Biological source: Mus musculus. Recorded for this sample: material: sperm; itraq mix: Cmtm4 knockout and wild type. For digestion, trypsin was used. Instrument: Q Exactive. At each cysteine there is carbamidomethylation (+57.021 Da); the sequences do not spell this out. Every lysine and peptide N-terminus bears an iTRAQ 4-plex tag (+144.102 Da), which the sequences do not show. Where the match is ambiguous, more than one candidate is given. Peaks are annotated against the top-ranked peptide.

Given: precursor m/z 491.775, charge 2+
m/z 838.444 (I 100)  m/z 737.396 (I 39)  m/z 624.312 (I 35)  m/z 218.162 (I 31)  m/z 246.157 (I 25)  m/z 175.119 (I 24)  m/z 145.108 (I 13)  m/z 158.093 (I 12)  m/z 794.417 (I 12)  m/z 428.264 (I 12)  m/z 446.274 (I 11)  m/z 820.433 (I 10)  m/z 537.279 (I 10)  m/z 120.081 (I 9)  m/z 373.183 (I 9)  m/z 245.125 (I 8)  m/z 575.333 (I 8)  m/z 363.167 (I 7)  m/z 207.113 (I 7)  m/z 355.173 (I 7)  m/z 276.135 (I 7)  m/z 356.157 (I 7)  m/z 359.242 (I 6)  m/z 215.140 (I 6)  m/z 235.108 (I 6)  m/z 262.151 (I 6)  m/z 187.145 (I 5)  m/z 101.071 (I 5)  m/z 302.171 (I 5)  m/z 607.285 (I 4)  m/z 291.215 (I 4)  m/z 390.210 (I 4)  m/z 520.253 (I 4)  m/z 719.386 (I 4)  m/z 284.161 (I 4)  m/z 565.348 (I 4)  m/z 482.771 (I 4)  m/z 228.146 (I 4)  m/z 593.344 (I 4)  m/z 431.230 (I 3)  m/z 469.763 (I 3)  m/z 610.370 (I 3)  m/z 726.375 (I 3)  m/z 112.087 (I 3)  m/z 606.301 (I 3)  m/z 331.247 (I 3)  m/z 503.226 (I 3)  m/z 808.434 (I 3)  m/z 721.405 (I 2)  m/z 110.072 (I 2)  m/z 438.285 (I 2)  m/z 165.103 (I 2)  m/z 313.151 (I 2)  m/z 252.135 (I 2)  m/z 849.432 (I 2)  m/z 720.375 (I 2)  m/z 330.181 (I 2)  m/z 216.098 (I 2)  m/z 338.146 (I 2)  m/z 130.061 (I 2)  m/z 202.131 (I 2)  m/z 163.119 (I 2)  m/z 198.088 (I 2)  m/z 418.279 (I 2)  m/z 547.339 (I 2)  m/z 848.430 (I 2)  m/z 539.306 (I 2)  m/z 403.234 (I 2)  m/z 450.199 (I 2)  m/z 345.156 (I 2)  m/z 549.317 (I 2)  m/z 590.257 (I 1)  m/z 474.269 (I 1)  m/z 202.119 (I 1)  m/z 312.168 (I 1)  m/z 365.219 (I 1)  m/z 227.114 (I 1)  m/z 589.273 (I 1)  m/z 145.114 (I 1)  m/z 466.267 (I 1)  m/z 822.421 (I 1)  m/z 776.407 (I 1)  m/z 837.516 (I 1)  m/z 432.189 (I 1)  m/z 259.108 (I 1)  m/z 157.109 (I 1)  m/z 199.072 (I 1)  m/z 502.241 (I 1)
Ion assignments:
175.119 → y1 +R
262.151 → y2 +S
390.210 → y3 +Q
537.279 → y4 +F
624.312 → y5 +S
737.396 → y6 +I
246.157 → b1 +T
359.242 → b2 +I
446.274 → b3 +S
593.344 → b4 +F
721.405 → b5 +Q
808.434 → b6 +S
157.109 → y1-H2O
158.093 → y1-NH3
245.125 → y2-NH3
373.183 → y3-NH3
520.253 → y4-NH3
606.301 → y5-H2O
607.285 → y5-NH3
719.386 → y6-H2O
720.375 → y6-NH3
428.264 → b3-H2O
575.333 → b4-H2O
218.162 → a1
331.247 → a2
418.279 → a3
565.348 → a4
482.771 → p-H2O++
198.088 → int. QS-H2O
207.113 → int. SF-CO
216.098 → int. QS
235.108 → int. SF
276.135 → int. FQ
345.156 → int. SFQ-H2O
363.167 → int. SFQ
450.199 → int. SFQS
101.071 → imm. Q
112.087 → imm. R-NH3
120.081 → imm. F
145.108 → tag ion
Call: TISFQSR, 0.99
Modified residues: only the fixed ones
Molecular formula: C40[13C]3H71N12[15N]O13
Calculated mass: 981.5365 Da
Intensity explained: 60%
Bonds covered: 6 of 6
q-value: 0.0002
Residues whose order the peaks leave open: none